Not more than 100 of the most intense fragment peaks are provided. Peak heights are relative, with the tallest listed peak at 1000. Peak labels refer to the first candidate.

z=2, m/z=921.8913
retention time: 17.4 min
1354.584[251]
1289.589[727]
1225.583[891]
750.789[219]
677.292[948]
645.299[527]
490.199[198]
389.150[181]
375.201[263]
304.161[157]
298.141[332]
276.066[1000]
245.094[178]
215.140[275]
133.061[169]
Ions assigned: 304.161 is y2, 375.201 is y3, 677.292 is y12++, 276.066 is b2, 389.150 is b3, 490.199 is b4, 1289.589 is y12-CH4SO, 645.299 is y12-CH4SO++, 215.140 is LT internal, 245.094 is PM(ox) internal
Top candidate: DC(cam)LTPM(ox)GM(ox)TSENVAER 90%
Molecular formula: C71H119N21O30S3
Theoretical neutral mass: 1841.7594 Da
Precursor error: +4.7 ppm
Matched intensity: 71%
Backbone bonds with an ion: 5 of 15
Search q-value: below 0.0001
Source protein: 3-ketoacyl-CoA thiolase A, peroxisomal (Acaa1a, Q921H8)
Protein positions: 176-191
Neutral mass: 1841.768 Da
Stretches of unproven order: D1-C2, P5-V13, E15-R16

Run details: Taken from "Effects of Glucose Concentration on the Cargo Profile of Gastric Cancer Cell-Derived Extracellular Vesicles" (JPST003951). Taxon: Mus musculus. Sample conditions: strain: GAN-KP gastric cancer cells; material: extracellular vesicles from conditioned medium. Digestion was done with trypsin. MS used: Q Exactive.